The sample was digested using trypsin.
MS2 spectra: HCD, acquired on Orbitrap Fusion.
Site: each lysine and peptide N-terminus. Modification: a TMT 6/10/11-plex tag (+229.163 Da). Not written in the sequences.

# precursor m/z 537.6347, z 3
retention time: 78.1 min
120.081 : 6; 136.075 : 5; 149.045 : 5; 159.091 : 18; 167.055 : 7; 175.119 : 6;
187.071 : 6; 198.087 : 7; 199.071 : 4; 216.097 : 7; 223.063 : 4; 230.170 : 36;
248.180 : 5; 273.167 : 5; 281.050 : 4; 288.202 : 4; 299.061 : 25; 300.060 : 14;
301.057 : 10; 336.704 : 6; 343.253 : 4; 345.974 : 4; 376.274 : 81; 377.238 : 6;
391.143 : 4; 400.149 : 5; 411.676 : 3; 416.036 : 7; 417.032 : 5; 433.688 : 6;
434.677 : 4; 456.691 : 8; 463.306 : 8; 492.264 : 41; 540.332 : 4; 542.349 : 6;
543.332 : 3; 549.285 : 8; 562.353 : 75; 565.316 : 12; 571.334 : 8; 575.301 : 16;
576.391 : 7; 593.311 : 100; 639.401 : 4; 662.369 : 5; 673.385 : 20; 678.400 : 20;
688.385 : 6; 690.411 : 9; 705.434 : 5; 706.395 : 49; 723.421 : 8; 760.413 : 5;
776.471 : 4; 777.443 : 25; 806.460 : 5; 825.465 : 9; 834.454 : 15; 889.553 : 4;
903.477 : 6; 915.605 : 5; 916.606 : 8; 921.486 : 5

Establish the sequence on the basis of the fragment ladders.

From precursor m/z 537.6347 and charge 3+, the neutral mass comes to 1609.882 Da.

In the y series, reading runs from the C-terminus and begins at water plus a proton (19.018):
y1 376.274: +357.256 = K(+229.16)
y2 562.353: +186.079 = W
y3 690.411: +128.058 = Q
y4 777.443: +87.032 = S
From the final y ion to the whole peptide (MH+): 833.45 = a stretch that the mass alone does not identify

b series from the N-terminal end, starting value H+ (1.007):
b1 377.238: +376.231 = F with the terminal +229.16
b2 492.264: +115.026 = D
b3 593.311: +101.047 = T
b4 706.395: +113.084 = L/I
b5 834.454: +128.059 = Q
b6 921.486: +87.032 = S
The whole peptide (MH+ - H2O) lies 671.39 above the last b ion, matching a stretch that the mass alone does not identify

So the match is FDTLQSQWK, and its mass works out to 1609.887 Da. Telling L from I takes more than these masses.

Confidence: very high, 99%
Matched peaks:
120.081,immonium F
159.091,immonium W
198.087,internal QS-H2O
216.097,internal QS
230.170,cleaved tag
273.167,y2-NH3++
376.274,y1
377.238,b1
492.264,b2
562.353,y2
565.316,a3
575.301,b3-H2O
593.311,b3
673.385,y3-NH3
678.400,a4
688.385,b4-H2O
690.411,y3
706.395,b4
760.413,y4-NH3
777.443,y4
806.460,a5
834.454,b5
903.477,b6-H2O
921.486,b6